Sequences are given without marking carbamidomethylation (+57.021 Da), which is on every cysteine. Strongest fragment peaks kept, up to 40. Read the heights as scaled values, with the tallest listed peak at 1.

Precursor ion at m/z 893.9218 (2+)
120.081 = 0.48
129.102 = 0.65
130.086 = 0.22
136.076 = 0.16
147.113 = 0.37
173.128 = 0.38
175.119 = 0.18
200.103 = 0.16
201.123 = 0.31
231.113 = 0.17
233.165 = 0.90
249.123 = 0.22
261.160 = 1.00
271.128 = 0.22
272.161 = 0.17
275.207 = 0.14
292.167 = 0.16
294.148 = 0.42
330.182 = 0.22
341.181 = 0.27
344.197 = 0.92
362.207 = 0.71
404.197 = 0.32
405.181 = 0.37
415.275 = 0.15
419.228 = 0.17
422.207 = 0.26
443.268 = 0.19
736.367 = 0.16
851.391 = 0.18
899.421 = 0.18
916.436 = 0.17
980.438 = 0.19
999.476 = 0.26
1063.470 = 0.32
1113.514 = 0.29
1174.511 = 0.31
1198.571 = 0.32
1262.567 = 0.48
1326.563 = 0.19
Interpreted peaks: {"120.08": "immonium F", "129.10": "y1-H2O", "130.09": "y1-NH3", "147.11": "y1", "173.13": "int(TV-CO)", "200.10": "int(AQ)", "201.12": "int(TV)", "231.11": "int(FT-H2O)", "233.17": "a2", "249.12": "int(FT)", "261.16": "b2", "272.16": "int(TVA)", "294.15": "y2", "344.20": "b3-H2O", "362.21": "b3", "404.20": "y3-H2O", "405.18": "y3-NH3", "419.23": "int(FTVA)", "422.21": "y3", "443.27": "b4-H2O", "736.37": "y6", "851.39": "y7", "916.44": "y8-CH4SO", "980.44": "y8", "1063.47": "y9-CH4SO", "1262.57": "y11-CH4SO", "1326.56": "y11"}
Candidate sequences:
1. IFTVAQM(ox)EDNSIQM(ox)K (99%)
Mods: oxidation on M7 and oxidation on M14
Calculated mass: 1785.8277 Da
Precursor mass error: +0.7 ppm
Bonds covered: 9 of 14
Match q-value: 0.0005
Measured neutral mass: 1785.829 Da
Stretches of unproven order: I1-F2, A5-M7, N10-I12

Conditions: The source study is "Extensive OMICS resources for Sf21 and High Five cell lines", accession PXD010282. Species listed for the study: Spodoptera frugiperda and Trichoplusia ni. Sample details: strain: Sf21; material: cells; extract: tryptic peptides, high pH reversed-phase prefractionated; method: MaxQuant Andromeda peak list, HCD FTMS. Proteolysis was carried out with trypsin. Peaks come from MaxQuant's processed lists, in which most multiply charged fragments are given as 1+.